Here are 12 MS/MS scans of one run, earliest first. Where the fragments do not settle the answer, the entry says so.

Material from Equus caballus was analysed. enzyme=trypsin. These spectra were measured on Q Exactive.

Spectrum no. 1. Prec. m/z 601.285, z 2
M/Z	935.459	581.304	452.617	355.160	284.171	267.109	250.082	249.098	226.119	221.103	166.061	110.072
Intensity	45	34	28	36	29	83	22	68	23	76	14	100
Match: EHPQEPAEHK (confidence 0.90)
Mods: none
Calculated mass: 1200.5523 Da
Specificity: one end was not made by the enzyme
Annotated peaks:
- y2, 284.171
- y5, 581.304
- y8, 935.459
- b2, 267.109
- b2-H2O, 249.098
- internal PQ, 226.119
- internal PQE, 355.160
- Imm-H, 110.072

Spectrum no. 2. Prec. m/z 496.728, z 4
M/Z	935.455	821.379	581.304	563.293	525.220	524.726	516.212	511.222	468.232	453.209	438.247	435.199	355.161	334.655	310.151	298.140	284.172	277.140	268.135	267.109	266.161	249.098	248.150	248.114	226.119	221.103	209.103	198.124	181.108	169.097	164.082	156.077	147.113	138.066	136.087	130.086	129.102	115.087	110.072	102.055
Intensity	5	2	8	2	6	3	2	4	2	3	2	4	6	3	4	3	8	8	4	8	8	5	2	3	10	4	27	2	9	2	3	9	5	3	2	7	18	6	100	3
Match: HATKDDNEHPQEPAEHK selected as M+1 (confidence 0.60); or HATKDDN[+0.9840]EHPQEPAEHK (confidence 0.30)
Annotated peaks (first sequence):
- y1, 147.113
- y2, 284.172
- y5, 581.304
- y8, 935.455
- y8^2, 468.232
- b2, 209.103
- b3, 310.151
- b4, 438.247
- b5^2, 277.140
- b6^2, 334.655
- b9^2, 524.726
- y1-H2O, 129.102
- y1-NH3, 130.086
- y2-H2O, 266.161
- y5-H2O, 563.293
- y7-NH3, 821.379
- b5-H2O^2, 268.135
- b9-NH3^2, 516.212
- a2, 181.108
- internal PA, 169.097
- internal PQ-CO, 198.124
- internal PQ, 226.119
- internal EH-H2O, 249.098
- internal EH, 267.109
- internal EPA, 298.140
- internal PQE, 355.161
- internal PAEH, 435.199
- Imm-E, 102.055
- Imm-H, 110.072

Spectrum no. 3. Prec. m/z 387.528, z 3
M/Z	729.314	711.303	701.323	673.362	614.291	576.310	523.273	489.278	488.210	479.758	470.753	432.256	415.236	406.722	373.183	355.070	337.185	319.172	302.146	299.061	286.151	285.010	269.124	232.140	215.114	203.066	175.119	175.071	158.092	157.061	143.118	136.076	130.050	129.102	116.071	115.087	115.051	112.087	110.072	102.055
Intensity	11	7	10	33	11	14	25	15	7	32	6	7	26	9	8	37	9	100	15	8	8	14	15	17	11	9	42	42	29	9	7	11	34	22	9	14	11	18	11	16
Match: DSERPSGISGR (confidence 0.75)
Annotated peaks:
- y1, 175.119
- y2, 232.140
- y3, 319.172
- y4, 432.256
- y5, 489.278
- y6, 576.310
- y7, 673.362
- y7^2, 337.185
- y8^2, 415.236
- y9^2, 479.758
- y10^2, 523.273
- b2, 203.066
- b4, 488.210
- b7, 729.314
- y1-NH3, 158.092
- y2-NH3, 215.114
- y3-NH3, 302.146
- y8-NH3^2, 406.722
- y9-H2O^2, 470.753
- b7-H2O, 711.303
- a2, 175.071
- a7, 701.323
- internal ER, 286.151
- internal SER, 373.183
- Imm-E, 102.055
- Imm-R-NH3, 112.087

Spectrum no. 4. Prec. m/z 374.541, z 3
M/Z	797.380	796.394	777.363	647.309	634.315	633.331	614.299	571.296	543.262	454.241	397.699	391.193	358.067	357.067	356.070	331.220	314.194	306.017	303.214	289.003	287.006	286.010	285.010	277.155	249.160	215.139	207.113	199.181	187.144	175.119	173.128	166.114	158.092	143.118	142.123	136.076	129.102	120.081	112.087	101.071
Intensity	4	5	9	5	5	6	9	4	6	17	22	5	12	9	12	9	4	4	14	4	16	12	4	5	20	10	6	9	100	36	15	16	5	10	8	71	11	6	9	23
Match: unidentified

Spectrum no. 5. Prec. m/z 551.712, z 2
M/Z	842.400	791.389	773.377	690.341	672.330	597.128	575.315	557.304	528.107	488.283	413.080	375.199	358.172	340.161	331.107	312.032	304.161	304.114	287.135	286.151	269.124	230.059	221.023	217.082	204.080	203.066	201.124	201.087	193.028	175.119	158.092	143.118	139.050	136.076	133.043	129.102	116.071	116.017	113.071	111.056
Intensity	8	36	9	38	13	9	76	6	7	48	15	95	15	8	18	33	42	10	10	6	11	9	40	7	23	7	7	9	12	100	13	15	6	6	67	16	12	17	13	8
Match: C[+57.0215]C[+47.9847]TDSLAER (confidence 0.90)
Mods: carbamidomethylation on C1 and trioxidation on C2
Calculated mass: 1101.4067 Da
Annotated peaks:
- y1, 175.119
- y2, 304.161
- y3, 375.199
- y4, 488.283
- y5, 575.315
- y6, 690.341
- y7, 791.389
- b2, 312.032
- b3, 413.080
- b4, 528.107
- y1-NH3, 158.092
- y2-H2O, 286.151
- y2-NH3, 287.135
- y3-NH3, 358.172
- y5-H2O, 557.304
- y6-H2O, 672.330
- y7-H2O, 773.377
- b5-H2O, 597.128
- a1, 133.043
- internal AE, 201.087
- internal SL, 201.124
- internal DS, 203.066
- internal TD, 217.082
- internal TDS, 304.114

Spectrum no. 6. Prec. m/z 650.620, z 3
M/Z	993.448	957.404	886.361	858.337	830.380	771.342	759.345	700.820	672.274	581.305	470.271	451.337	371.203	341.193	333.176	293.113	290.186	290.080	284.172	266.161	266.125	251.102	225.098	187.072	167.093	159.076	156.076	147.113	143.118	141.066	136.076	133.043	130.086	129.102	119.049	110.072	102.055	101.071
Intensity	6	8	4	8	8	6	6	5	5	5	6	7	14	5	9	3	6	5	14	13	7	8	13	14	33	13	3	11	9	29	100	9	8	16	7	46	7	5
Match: ADYEAH[+57.0215]NVYAC[+57.0215]EVSHK (confidence 0.70)
Annotated peaks:
- y1, 147.113
- y2, 284.172
- y3, 371.203
- y4, 470.271
- y6, 759.345
- y7, 830.380
- y8, 993.448
- y11^2, 700.820
- b2, 187.072
- b7, 858.337
- b8, 957.404
- y1-H2O, 129.102
- y1-NH3, 130.086
- y2-H2O, 266.161
- y5-H2O, 581.305
- a2, 159.076
- internal SH, 225.098
- internal AH[+57.0215], 266.125
- internal C[+57.0215]E, 290.080
- internal YE, 293.113
- Imm-E, 102.055
- Imm-H, 110.072
- Imm-C(cam), 133.043
- Imm-Y, 136.076

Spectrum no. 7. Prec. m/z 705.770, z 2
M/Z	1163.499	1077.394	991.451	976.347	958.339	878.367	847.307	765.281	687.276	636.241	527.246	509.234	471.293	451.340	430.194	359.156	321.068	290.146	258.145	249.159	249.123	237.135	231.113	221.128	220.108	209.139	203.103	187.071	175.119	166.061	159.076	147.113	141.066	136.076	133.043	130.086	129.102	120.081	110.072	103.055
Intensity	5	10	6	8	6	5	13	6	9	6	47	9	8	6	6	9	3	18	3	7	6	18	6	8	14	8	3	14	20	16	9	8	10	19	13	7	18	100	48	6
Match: ADFTEC[+57.0215]C[+57.0215]PAD[-18.0106]DK (confidence 0.45); or ADFTEC[+57.0215]C[+57.0215]PADD[-18.0106]K (confidence 0.45)
Annotated peaks (first sequence):
- y1, 147.113
- y3, 359.156
- y4, 430.194
- y5, 527.246
- y6, 687.276
- y7, 847.307
- y8, 976.347
- y9, 1077.394
- b2, 187.071
- y1-H2O, 129.102
- y1-NH3, 130.086
- y5-H2O, 509.234
- y8-H2O, 958.339
- a2, 159.076
- internal FT-CO, 221.128
- internal FT-H2O, 231.113
- internal FT, 249.123
- internal C[+57.0215]C[+57.0215], 321.068
- Imm-F, 120.081
- Imm-C(cam), 133.043

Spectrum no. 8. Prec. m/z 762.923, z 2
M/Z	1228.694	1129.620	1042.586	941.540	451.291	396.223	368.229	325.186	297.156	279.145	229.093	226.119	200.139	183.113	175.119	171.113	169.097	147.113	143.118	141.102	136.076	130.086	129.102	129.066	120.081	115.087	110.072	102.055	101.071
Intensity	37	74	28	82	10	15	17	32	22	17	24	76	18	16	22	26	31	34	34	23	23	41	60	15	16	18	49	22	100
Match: APQVSTPTLVE[+57.0215]IGR (confidence 0.35)
Annotated peaks:
- y1, 175.119
- y8, 941.540
- y9, 1042.586
- y10, 1129.620
- y11, 1228.694
- b2, 169.097
- b3, 297.156
- b4, 396.223
- b3-H2O, 279.145
- a2, 141.102
- a4, 368.229
- internal PQV, 325.186
- Imm-Q, 101.071

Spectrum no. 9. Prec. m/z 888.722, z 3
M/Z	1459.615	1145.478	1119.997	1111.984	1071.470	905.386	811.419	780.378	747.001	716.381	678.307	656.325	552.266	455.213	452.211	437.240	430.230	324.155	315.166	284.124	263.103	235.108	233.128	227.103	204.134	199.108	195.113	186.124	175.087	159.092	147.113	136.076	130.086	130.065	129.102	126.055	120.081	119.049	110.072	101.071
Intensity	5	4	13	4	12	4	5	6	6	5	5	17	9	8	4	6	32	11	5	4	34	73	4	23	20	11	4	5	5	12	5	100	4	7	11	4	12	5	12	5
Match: DFYPPEIDVEWQSNEHPEPEGK, carrying a sodium ion in place of a proton (+21.982 Da) at an undetermined site (confidence 0.40)
Annotated peaks:
- y1, 147.113
- y2, 204.134
- y4, 430.230
- y6, 656.325
- y10, 1145.478
- y12, 1459.615
- y18^2, 1071.470
- y19^2, 1119.997
- y19^3, 747.001
- b2, 263.103
- y1-H2O, 129.102
- y1-NH3, 130.086
- y2-H2O, 186.124
- y3-H2O, 315.166
- a2, 235.108
- internal PP, 195.113
- internal PE-CO, 199.108
- internal PE, 227.103
- internal PEG, 284.124
- internal PPE, 324.155
- internal PPEI, 437.240
- internal PEID, 455.213
- internal PPEID, 552.266
- Imm-Q, 101.071
- Imm-H, 110.072
- Imm-F, 120.081
- Imm-Y, 136.076
- Imm-W, 159.092

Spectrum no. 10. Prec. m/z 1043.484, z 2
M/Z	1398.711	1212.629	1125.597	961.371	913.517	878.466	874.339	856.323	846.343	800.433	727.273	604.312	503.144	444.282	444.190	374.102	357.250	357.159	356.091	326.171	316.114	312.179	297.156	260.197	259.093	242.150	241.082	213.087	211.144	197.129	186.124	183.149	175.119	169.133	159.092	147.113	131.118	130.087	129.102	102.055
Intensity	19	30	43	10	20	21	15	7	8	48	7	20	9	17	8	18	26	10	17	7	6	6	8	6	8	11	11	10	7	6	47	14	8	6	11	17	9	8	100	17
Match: C[+39.9949]TEEGKWSPDLPVC[+57.0215]SPIK (confidence 0.70)
Annotated peaks:
- y1, 147.113
- y2, 260.197
- y3, 357.250
- y4, 444.282
- y5, 604.312
- y7, 800.433
- y8, 913.517
- y10, 1125.597
- y11, 1212.629
- y12, 1398.711
- b3, 374.102
- b4, 503.144
- b7, 874.339
- b8, 961.371
- y1-H2O, 129.102
- y1-NH3, 130.087
- b3-H2O, 356.091
- b7-H2O, 856.323
- a7, 846.343
- internal PV-CO, 169.133
- internal LP-CO, 183.149
- internal GK, 186.124
- internal PV, 197.129
- internal LP, 211.144
- internal PD, 213.087
- internal EE-H2O, 241.082
- internal EE, 259.093
- internal EEG, 316.114
- internal PDL, 326.171
- internal PVC[+57.0215], 357.159
- internal PVC[+57.0215]S, 444.190
- Imm-E, 102.055
- Imm-W, 159.092

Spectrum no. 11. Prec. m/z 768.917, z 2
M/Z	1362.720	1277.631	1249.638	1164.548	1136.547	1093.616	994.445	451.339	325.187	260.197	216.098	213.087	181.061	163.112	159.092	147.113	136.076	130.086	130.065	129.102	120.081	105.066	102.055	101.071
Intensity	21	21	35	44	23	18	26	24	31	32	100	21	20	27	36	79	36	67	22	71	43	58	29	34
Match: SQLDSLAQEVALLK plus a sodium ion in place of a proton (+21.982 Da), site not determined (confidence 0.40); or SRGMKFAEEQLLK (confidence 0.05)
Annotated peaks (first sequence):
- y1, 147.113
- y2, 260.197
- y10, 1093.616
- b2, 216.098
- b9, 994.445
- b11, 1164.548
- b12, 1277.631
- y1-H2O, 129.102
- y1-NH3, 130.086
- a11, 1136.547
- a12, 1249.638
- Imm-Q, 101.071

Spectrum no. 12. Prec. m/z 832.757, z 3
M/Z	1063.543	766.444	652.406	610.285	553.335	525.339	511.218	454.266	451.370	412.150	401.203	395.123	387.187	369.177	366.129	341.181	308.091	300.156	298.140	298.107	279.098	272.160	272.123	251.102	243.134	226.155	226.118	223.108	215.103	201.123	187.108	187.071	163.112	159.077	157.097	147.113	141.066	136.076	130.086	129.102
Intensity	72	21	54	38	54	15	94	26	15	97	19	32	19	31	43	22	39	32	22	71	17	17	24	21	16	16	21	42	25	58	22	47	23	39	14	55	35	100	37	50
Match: ADLSYDVGVSALEIPKDIVVNC[+47.9847]K (confidence 0.40)
Annotated peaks:
- y1, 147.113
- y2, 298.107
- y3, 412.150
- y4, 511.218
- y5, 610.285
- y9, 1063.543
- b2, 187.071
- b3, 300.156
- b4, 387.187
- y1-H2O, 129.102
- y1-NH3, 130.086
- y3-NH3, 395.123
- b4-H2O, 369.177
- a2, 159.077
- a3, 272.160
- internal VG, 157.097
- internal VS, 187.108
- internal LS, 201.123
- internal DV, 215.103
- internal SY-CO, 223.108
- internal PK, 226.155
- internal LE, 243.134
- internal SY, 251.102
- internal DVG, 272.123
- internal YD, 279.098
- internal PKD, 341.181
- internal SYD, 366.129
- internal SALE, 401.203
- internal IPKD, 454.266
- internal PKDIV, 553.335
- internal PKDIVV, 652.406
- Imm-Y, 136.076